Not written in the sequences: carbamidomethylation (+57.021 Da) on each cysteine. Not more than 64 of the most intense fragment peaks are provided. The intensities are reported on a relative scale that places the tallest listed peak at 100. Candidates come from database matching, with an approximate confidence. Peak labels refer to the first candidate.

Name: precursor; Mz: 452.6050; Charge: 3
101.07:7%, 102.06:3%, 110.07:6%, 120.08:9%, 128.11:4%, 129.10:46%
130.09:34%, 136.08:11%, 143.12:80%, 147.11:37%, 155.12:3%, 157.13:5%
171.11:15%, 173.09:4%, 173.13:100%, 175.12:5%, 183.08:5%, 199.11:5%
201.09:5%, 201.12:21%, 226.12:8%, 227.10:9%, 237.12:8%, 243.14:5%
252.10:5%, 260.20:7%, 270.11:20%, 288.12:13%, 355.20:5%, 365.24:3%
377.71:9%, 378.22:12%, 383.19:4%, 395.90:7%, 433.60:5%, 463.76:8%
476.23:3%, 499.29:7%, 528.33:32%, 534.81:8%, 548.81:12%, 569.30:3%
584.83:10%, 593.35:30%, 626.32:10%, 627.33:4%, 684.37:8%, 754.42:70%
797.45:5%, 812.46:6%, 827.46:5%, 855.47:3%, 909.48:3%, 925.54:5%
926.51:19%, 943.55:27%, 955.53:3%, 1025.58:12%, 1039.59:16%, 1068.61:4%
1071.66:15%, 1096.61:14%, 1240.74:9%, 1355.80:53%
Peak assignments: {"a2+": 143.12, "precursor+": 1355.80, "y1-H2O+": 129.10, "y1+": 147.11, "y1-NH3+": 130.09, "y10++": 593.35, "y8+": 943.55, "y9+": 1071.66, "b2+": 171.11, "b10+": 1096.61, "b10++": 548.81, "b9+": 1025.58, "y10-NH3++": 584.83, "y2+": 260.20, "y10+++": 395.90, "y7-NH3+": 827.46, "y8-H2O+": 925.54, "y11+++": 433.60, "a10+": 1068.61, "b6+": 627.33, "y6++": 365.24, "E immonium": 102.06}
Call: GLNKVDRELAIK
Reliability: very strong
Also possible: none
PTMs: none | Elemental formula: C59H106N18O18 | Explained intensity: 46% | Cleavages seen: 8 of 11 | Protein match: Leukotriene A(4) hydrolase (SMACR_06601, A0A8S9A0U2)

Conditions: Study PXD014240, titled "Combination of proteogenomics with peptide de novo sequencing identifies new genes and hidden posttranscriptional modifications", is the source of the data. Sample from Sordaria macrospora. Sample details: strain: R19027 (wild type); genotype: wild type; genome: PRJNA391581; material: mycelium; time: 7 days; medium: BMM liquid medium; method: trypsin digestion, pH 8. Proteolysis: trypsin.